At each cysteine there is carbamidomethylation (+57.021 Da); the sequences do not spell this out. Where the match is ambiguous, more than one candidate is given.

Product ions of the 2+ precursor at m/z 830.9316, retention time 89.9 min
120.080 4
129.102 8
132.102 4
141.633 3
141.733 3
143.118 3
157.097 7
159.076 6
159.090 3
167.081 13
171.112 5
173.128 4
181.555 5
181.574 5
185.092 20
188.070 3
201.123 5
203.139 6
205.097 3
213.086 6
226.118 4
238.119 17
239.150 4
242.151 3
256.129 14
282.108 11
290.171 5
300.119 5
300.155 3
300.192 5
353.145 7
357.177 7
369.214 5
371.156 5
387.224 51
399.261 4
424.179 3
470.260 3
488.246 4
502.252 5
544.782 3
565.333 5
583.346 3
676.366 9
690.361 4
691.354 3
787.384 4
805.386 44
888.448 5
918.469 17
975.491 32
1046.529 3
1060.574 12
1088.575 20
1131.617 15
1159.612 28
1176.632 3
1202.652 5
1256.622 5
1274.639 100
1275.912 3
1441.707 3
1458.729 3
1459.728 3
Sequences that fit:
1) VRFASEDIGLADPSAL, secure
Mods: none | Explained intensity: 81% | Protein's organism: Homo sapiens | Observed mass: 1659.849 Da
Annotation: 1274.639 (b12); 387.224 (y4); 805.386 (b7); 975.491 (b9); 1159.612 (b11); 1088.575 (b10); 185.092 (internal PS); 918.469 (b8); 238.119 (internal PSA-H2O); 1131.617 (a11); 256.129 (internal PSA); 167.081 (internal PS-H2O); 1060.574 (a10); 282.108 (internal DPS-H2O); 157.097 (internal PS-CO); 357.177 (internal GLAD); 213.086 (internal DP); 159.076 (internal AS); 203.139 (y2); 300.119 (internal DPS); 502.252 (y5); 371.156 (internal ADPS); 290.171 (y3); 171.112 (internal IG); 369.214 (y4-H2O); 1256.622 (b12-H2O); 690.361 (b6); 132.102 (y1); 488.246 (b9^2); 120.080 (Imm-F); 239.150 (b2-NH3); 300.155 (internal LAD); 1459.728 (b14+i); 242.151 (internal GLA); 1441.707 (b14-NH3); 143.118 (internal IG-CO); 1458.729 (b14)

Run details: organism=Homo sapiens. The digesting enzyme was chymotrypsin. Which instrument and fragmentation? Orbitrap Eclipse and HCD.